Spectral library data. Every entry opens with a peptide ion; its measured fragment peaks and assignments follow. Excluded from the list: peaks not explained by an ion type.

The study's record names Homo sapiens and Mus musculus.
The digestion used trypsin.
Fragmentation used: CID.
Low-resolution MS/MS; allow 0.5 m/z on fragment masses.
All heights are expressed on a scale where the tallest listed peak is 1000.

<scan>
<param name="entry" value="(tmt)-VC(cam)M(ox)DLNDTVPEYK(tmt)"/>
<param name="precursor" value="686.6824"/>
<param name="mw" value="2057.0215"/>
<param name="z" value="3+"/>
<mzs>376.3 383.2 539.3 540.3 597.8 638.4 647.4 668.4 669.6 765.4</mzs>
<intensities>40 451 89 21 104 1000 391 46 13 898</intensities>
<ion>"y1" "y4²⁺" "y2" "y2 M+1" "y8²⁺ or b8²⁺" "b9-H2O²⁺" "b9²⁺" "y3" "y3 M+1" "y4"</ion>
</scan>
ID confidence: almost certain

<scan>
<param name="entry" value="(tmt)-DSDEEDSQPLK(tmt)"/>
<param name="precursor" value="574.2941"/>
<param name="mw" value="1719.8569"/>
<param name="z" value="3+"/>
<mzs>293.8 376.2 460.5 489.2 495.1 504.2 559.3 586.3 676.2 805.2 920.4 1135.3 1136.4</mzs>
<intensities>643 202 192 114 142 460 686 1000 115 122 241 313 131</intensities>
<ion>"y3²⁺" "y1" "b6²⁺" "y2" "b7-H2O²⁺" "b7²⁺" "b8-H2O²⁺" "y3" "b4" "b5" "b6" "b8" "b8 M+1"</ion>
</scan>
ID confidence: almost certain

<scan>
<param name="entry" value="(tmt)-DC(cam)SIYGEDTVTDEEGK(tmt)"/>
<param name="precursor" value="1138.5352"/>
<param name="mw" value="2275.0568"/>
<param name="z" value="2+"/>
<mzs>433.1 691.5 705.2 1006.5 1054.1 1107.6 1108.6 1129.5 1169.5 1170.3 1222.5 1270.4 1351.5 1369.3 1370.4 1408.3 1571.3 1572.4 1585.4 1586.4</mzs>
<intensities>240 644 261 318 151 848 212 312 726 468 307 279 246 259 134 217 372 169 1000 333</intensities>
<ion>"y2" "y4" "b4" "y7" "b7" "y8" "y8 M+1" "prec-H2O²⁺" "b8" "b8 M+1" "y9" "b9" "y10" "b10" "b10 M+1" "y11" "y12" "y12 M+1" "b12" "b12 M+1"</ion>
</scan>
ID confidence: almost certain